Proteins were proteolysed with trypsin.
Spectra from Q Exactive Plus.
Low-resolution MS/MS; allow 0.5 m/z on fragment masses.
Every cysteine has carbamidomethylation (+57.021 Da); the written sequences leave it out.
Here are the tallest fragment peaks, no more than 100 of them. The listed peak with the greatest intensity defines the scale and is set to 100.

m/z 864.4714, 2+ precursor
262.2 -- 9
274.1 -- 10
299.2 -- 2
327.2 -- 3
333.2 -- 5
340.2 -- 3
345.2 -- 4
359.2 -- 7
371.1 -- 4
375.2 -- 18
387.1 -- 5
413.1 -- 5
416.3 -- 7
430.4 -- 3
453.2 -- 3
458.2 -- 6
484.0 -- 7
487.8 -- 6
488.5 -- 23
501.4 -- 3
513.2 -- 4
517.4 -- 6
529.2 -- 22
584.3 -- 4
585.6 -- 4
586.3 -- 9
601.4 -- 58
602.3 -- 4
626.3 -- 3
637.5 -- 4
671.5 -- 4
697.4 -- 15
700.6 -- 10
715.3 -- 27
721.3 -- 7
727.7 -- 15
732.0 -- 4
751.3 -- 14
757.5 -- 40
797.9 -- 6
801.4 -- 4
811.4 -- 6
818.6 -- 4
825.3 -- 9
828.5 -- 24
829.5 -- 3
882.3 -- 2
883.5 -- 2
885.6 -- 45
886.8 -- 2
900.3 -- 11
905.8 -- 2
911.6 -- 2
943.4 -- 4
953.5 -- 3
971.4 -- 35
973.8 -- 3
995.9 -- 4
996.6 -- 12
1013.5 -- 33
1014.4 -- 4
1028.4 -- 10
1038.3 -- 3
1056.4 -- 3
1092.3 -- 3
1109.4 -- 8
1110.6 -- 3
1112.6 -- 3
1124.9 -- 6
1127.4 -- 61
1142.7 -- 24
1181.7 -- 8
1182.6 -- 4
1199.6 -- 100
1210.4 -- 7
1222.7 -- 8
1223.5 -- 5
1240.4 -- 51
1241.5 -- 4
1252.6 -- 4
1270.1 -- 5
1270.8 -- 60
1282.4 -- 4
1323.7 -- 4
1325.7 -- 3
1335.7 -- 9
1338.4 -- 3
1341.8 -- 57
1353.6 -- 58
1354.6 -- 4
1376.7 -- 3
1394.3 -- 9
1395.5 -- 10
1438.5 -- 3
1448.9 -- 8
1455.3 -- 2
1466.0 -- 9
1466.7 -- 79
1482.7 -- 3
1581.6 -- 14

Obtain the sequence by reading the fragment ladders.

For the precursor at m/z 864.4714 in charge state 2+, the neutral mass is 1726.928 Da.

Take water plus a proton (19.018) as the start and read the y series from the C-terminus:
y2 262.2: +243.2 = tentatively D + K/Q, or E + N, or G + W, or R + S, order unknown
y3 375.2: +113.0 = L/I
y4 488.5: +113.3 = L/I
y5 601.4: +112.9 = L/I
y6 700.6: +99.2 = V
y7 757.5: +56.9 = G
y8 828.5: +71.0 = A
y9 885.6: +57.1 = G
y10 1013.5: +127.9 = K/Q
y11 1142.7: +129.2 = E
y12 1199.6: +56.9 = G
y13 1270.8: +71.2 = A
y14 1341.8: +71.0 = A
Mass difference, last y ion to MH+: 386.1 = a gap, not read here

b-ion series, N-terminus onward, starting at 1.007 (a proton):
b? 274.1: +273.1 = tentatively C(+57.02) + L/I, or S + W, order unknown
b? 387.1: +113.0 = L/I
b? 458.2: +71.1 = A
b? 529.2: +71.0 = A
b? 586.3: +57.1 = G
b? 715.3: +129.0 = E
b? 900.3: +185.0 = tentatively A + N, or G + K/Q, order unknown
b? 971.4: +71.1 = A
b? 1028.4: +57.0 = G
b? 1127.4: +99.0 = V
b? 1240.4: +113.0 = L/I
b? 1353.6: +113.2 = L/I
b? 1466.7: +113.1 = L/I
b? 1581.6: +114.9 = D
Subtracting water and the last b ion from MH+: 128.3 = K/Q

From these steps alone: <gap 273.1>LAAGE(K/Q)GAGVLLLD(K/Q). I and L are not distinguished.

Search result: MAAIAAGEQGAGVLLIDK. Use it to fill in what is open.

273.1 Da is MAA, whose residues add up to 273.115.
Whole peptide: calculated 1726.929 Da, measured 1726.928.

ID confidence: 99%
Identified fragments: {"262.2": "y2", "375.2": "y3", "488.5": "y4", "601.4": "y5", "700.6": "y6", "757.5": "y7", "828.5": "y8", "885.6": "y9", "1013.5": "y10", "1142.7": "y11", "1199.6": "y12", "1270.8": "y13", "1341.8": "y14", "671.5": "y14^2", "727.7": "y15^2", "274.1": "b3", "387.1": "b4", "458.2": "b5", "529.2": "b6", "586.3": "b7", "715.3": "b8", "900.3": "b10", "971.4": "b11", "1028.4": "b12", "1127.4": "b13", "1240.4": "b14", "1353.6": "b15", "1466.7": "b16", "1581.6": "b17", "584.3": "y5-NH3", "811.4": "y8-NH3", "996.6": "y10-NH3", "1181.7": "y12-H2O", "1252.6": "y13-H2O", "1323.7": "y14-H2O", "697.4": "b8-H2O", "825.3": "b9-H2O", "882.3": "b10-H2O", "953.5": "b11-H2O", "1109.4": "b13-H2O", "1222.7": "b14-H2O", "1335.7": "b15-H2O", "359.2": "a4", "501.4": "a6", "943.4": "a11", "602.3": "y5 isotope", "829.5": "y8 isotope", "886.8": "y9 isotope", "1014.4": "y10 isotope", "1241.5": "b14 isotope", "1354.6": "b15 isotope"}